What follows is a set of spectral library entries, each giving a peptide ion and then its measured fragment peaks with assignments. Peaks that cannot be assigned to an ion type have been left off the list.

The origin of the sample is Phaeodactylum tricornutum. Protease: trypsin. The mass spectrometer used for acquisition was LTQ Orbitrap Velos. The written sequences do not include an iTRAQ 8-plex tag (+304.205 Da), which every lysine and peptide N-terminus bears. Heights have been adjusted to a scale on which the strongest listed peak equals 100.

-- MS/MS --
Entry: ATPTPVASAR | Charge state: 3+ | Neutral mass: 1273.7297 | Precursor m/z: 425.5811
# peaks
112.087 11.5 = immonium R-NH3
175.118 100.0 = y1
300.676 21.5 = y6^2
305.209 33.3 = tag ion
376.247 72.4 = b1
404.223 50.4 = y4
459.280 47.5 = b2-H2O
477.291 41.5 = b2
503.291 33.1 = y5
600.346 90.3 = y6
Conf.: very high, 98%